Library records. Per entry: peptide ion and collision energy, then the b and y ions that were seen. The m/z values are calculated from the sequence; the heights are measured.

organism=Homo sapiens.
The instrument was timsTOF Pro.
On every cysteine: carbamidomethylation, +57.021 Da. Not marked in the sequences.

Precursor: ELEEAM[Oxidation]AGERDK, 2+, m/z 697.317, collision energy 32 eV
-----
{501.22, 100%} <b4>
{572.26, 77%} <b5>
{604.30, 51%} <y5>
{675.34, 86%} <y6>
{790.33, 70%} <b7>
{822.38, 75%} <y7>
{893.41, 72%} <y8>
{1022.46, 59%} <y9>
{1151.50, 40%} <y10>
-----

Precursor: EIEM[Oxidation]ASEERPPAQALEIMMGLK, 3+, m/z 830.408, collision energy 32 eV
-----
{448.26, 16%} <y4>
{519.21, 52%} <b4>
{590.25, 7%} <b5>
{594.76, 26%} <b10++>
{677.28, 8%} <b6>
{692.38, 24%} <y6>
{699.88, 41%} <y13++>
{742.84, 6%} <b13++>
{777.93, 20%} <y14++>
{778.36, 20%} <b14++>
{806.32, 23%} <b7>
{821.43, 29%} <y7>
{834.90, 22%} <b15++>
{842.45, 52%} <y15++>
{906.97, 100%} <y16++>
{934.51, 20%} <y8>
{950.49, 38%} <y17++>
{955.96, 34%} <b17++>
{986.01, 54%} <y18++>
{1005.55, 82%} <y9>
{1059.52, 28%} <y19++>
{1091.47, 26%} <b9>
{1124.04, 36%} <y20++>
{1133.61, 10%} <y10>
-----

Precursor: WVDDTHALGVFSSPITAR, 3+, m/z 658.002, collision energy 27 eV
-----
{377.66, 63%} <b6++>
{439.74, 75%} <y8++>
{460.29, 47%} <y4>
{469.72, 90%} <b8++>
{498.23, 100%} <b9++>
{547.77, 41%} <b10++>
{557.34, 34%} <y5>
{621.30, 42%} <b11++>
{644.37, 44%} <y6>
{731.40, 57%} <y7>
{754.32, 37%} <b6>
{843.93, 69%} <y16++>
{878.47, 37%} <y8>
{938.44, 38%} <b8>
{977.54, 45%} <y9>
{1034.56, 33%} <y10>
{1094.53, 54%} <b10>
{1147.65, 30%} <y11>
-----

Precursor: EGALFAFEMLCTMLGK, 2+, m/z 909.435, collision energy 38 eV
-----
{258.11, 85%} <b3>
{371.19, 67%} <b4>
{448.26, 72%} <y4>
{518.26, 72%} <b5>
{549.31, 19%} <y5>
{589.30, 100%} <b6>
{709.34, 24%} <y6>
{736.37, 35%} <b7>
{822.42, 72%} <y7>
{865.41, 96%} <b8>
{953.46, 52%} <y8>
{1082.50, 51%} <y9>
{1229.57, 7%} <y10>
{1447.68, 42%} <y12>
-----

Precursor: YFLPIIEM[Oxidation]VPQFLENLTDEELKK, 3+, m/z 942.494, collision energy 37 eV
-----
{311.14, 45%} <b2>
{424.22, 47%} <b3>
{517.33, 80%} <y4>
{521.28, 78%} <b4>
{747.44, 36%} <b6>
{761.40, 56%} <y6>
{852.45, 100%} <y14++>
{862.45, 69%} <y7>
{876.49, 52%} <b7>
{975.50, 42%} <y16++>
{1089.58, 35%} <y9>
{1096.56, 75%} <y18++>
{1201.63, 61%} <y20++>
{1258.17, 67%} <y21++>
-----

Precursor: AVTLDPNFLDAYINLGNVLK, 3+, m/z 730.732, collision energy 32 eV
-----
{272.16, 23%} <b3>
{385.24, 29%} <b4>
{500.27, 100%} <b5>
{530.33, 18%} <y5>
{643.41, 32%} <y6>
{757.46, 5%} <y7>
{845.96, 28%} <y15++>
{858.44, 43%} <b8>
{870.54, 16%} <y8>
{903.48, 41%} <y16++>
{1104.64, 38%} <y10>
{1157.58, 41%} <b11>
{1219.67, 33%} <y11>
-----

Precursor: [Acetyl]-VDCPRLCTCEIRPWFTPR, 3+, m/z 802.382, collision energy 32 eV
-----
{520.29, 39%} <y4>
{536.81, 66%} <y8++>
{670.30, 75%} <b5>
{731.87, 53%} <y11++>
{783.38, 53%} <b6>
{801.86, 25%} <b12++>
{803.42, 71%} <y6>
{868.42, 43%} <y13++>
{946.47, 66%} <y14++>
{959.52, 21%} <y7>
{995.00, 100%} <y15++>
{1072.61, 38%} <y8>
-----

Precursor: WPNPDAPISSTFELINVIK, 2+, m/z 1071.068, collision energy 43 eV
-----
{398.18, 100%} <b3>
{473.31, 82%} <y4>
{681.30, 42%} <b6>
{778.35, 57%} <b7>
{891.44, 42%} <b8>
{1065.50, 100%} <b10>
{1250.70, 34%} <y11>
-----

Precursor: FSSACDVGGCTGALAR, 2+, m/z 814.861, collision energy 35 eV
-----
{359.24, 52%} <y3>
{393.18, 75%} <b4>
{487.30, 68%} <y5>
{553.21, 33%} <b5>
{588.35, 68%} <y6>
{668.23, 40%} <b6>
{748.38, 46%} <y7>
{805.40, 76%} <y8>
{824.32, 46%} <b8>
{862.42, 100%} <y9>
{961.49, 30%} <y10>
{1076.52, 71%} <y11>
{1142.42, 35%} <b11>
{1236.55, 30%} <y12>
{1307.58, 40%} <y13>
{1394.62, 24%} <y14>
-----

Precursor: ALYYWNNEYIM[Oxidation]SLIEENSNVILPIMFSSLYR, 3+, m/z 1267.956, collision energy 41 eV
-----
{338.18, 69%} <y2>
{348.19, 66%} <b3>
{451.27, 100%} <y3>
{511.26, 45%} <b4>
{557.29, 81%} <y9++>
{613.83, 71%} <y10++>
{625.33, 62%} <y5>
{697.33, 97%} <b5>
{772.40, 47%} <y6>
{820.45, 30%} <y14++>
{903.44, 24%} <y7>
{1054.46, 41%} <b8>
{1113.58, 33%} <y9>
{1226.66, 57%} <y10>
{1339.74, 48%} <y11>
-----

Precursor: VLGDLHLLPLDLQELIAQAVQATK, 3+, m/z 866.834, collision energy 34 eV
-----
{447.26, 28%} <y4>
{546.32, 100%} <y5>
{593.85, 70%} <b11++>
{617.36, 44%} <y6>
{635.35, 42%} <b6>
{650.37, 62%} <y12++>
{650.39, 41%} <b12++>
{714.42, 50%} <b13++>
{745.42, 52%} <y7>
{778.94, 71%} <b14++>
{816.46, 51%} <y8>
{835.48, 78%} <b15++>
{861.52, 28%} <b8>
{869.49, 56%} <y16++>
{892.02, 37%} <b16++>
{927.54, 36%} <b17++>
{929.54, 46%} <y9>
{1027.09, 54%} <b19++>
{1140.65, 32%} <b21++>
{1176.17, 45%} <b22++>
{1186.68, 44%} <b11>
-----

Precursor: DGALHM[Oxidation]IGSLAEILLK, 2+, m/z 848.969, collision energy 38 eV
-----
{486.36, 73%} <y4>
{494.24, 97%} <b5>
{641.27, 77%} <b6>
{754.36, 100%} <b7>
{943.58, 100%} <y9>
-----